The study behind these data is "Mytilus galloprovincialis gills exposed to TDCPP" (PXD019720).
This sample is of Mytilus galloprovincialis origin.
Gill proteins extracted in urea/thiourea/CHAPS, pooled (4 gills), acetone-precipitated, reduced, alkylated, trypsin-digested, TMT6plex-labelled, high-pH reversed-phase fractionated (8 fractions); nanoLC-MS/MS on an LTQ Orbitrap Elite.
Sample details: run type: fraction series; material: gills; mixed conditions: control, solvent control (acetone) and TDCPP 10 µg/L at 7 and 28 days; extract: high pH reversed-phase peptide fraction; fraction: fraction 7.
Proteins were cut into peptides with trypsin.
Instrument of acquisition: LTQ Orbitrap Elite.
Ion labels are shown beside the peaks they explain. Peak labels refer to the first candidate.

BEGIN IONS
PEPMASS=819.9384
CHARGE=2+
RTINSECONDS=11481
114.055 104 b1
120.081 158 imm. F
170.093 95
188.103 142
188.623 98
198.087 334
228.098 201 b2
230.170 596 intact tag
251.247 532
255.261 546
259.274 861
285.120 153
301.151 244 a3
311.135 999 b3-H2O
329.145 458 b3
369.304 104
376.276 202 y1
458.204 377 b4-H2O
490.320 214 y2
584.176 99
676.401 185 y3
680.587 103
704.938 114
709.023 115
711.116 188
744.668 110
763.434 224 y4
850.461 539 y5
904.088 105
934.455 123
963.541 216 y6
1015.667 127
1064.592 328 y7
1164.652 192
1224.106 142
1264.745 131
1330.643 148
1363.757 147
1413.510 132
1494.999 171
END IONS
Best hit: (ac)-ANTFVTLSSWNK(tmt) [99%]
PTMs: acetylation on the N-terminus and a TMT 6/10/11-plex tag on K12; Formula: C72[13C]4H116N17[15N]O22; Error: +0.4 ppm; Backbone bonds with an ion: 10 of 11; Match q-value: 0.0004; Organism: Mytilus galloprovincialis; Neutral mass: 1637.862 Da